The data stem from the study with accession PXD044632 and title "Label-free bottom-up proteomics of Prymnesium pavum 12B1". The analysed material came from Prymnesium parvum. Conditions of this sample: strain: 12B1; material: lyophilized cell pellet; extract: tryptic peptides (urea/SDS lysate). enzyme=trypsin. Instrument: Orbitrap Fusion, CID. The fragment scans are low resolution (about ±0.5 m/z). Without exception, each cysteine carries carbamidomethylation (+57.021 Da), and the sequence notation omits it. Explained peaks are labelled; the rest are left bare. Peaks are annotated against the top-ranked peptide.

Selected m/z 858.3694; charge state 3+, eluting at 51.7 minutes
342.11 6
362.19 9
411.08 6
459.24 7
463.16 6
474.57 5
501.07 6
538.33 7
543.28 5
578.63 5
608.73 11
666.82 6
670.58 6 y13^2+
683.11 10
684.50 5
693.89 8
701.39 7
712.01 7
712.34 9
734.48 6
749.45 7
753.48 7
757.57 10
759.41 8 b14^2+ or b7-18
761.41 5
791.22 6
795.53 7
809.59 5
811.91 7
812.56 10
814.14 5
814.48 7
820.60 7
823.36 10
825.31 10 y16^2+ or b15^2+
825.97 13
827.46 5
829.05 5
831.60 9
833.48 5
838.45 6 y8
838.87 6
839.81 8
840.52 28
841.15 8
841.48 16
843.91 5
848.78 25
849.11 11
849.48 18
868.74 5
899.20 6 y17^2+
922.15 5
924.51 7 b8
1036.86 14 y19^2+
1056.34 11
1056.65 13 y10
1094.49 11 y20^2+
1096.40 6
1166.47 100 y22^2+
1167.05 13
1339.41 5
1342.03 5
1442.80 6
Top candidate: IQGSDM(+15.99)EM(+15.99)PGRPADMSTSTATAMR (85%)
Mods: oxidation on M6 and oxidation on M8; Elemental formula: C100H169N31O40S4; Calculated monoisotopic mass: 2572.1026 Da; Error: -6.3 ppm; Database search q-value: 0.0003; Protein match: LOV domain-containing protein (AB1Y20_009768, A0AB34K2J2); Position in protein: 690-713; Taxon: Prymnesium parvum